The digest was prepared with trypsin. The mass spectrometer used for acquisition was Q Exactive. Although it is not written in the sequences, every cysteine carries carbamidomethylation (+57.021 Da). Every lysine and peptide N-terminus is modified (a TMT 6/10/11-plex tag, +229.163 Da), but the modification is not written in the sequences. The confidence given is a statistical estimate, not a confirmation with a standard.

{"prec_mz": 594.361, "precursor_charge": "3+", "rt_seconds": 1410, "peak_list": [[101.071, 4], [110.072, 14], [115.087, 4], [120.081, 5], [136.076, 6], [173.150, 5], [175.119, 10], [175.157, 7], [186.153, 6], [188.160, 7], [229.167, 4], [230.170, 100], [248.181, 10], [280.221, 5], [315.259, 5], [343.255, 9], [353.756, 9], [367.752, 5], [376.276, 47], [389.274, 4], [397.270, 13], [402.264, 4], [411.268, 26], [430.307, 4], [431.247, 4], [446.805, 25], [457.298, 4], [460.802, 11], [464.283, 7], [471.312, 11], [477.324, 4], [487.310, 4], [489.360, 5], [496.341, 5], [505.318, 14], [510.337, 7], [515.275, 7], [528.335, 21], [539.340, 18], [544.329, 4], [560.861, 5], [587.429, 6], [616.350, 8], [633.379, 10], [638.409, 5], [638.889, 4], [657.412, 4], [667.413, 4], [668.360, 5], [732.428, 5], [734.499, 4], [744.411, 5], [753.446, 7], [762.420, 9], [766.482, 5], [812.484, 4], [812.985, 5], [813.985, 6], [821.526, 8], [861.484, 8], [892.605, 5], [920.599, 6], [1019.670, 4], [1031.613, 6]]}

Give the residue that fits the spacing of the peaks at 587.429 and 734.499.
Observed 147.070, residue mass 147.068, matched to phenylalanine (F).

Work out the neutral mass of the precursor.
Subtract 1.00728 from the m/z and multiply the result by 3: 1780.061 Da.

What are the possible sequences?
KFSVVEQEK
ID confidence: 99%
Alternative assignments: none found

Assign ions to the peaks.
m/z 230.170: cleaved tag
m/z 376.276: y1
m/z 411.268: b3^2+
m/z 505.318: y2
m/z 460.802: b4^2+
m/z 633.379: y3
m/z 762.420: y4
m/z 821.526: b3
m/z 861.484: y5
m/z 616.350: y3-NH3
m/z 510.337: b5^2+
m/z 587.429: b1
m/z 920.599: b4
m/z 744.411: y4-H2O
m/z 367.752: b2^2+
m/z 892.605: a4
m/z 120.081: imm F
m/z 402.264: b3-H2O^2+
m/z 638.889: b7^2+
m/z 431.247: y5^2+
m/z 734.499: b2
m/z 101.071: imm Q
m/z 1019.670: b5
m/z 487.310: y2-H2O

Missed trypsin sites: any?
1: after K1.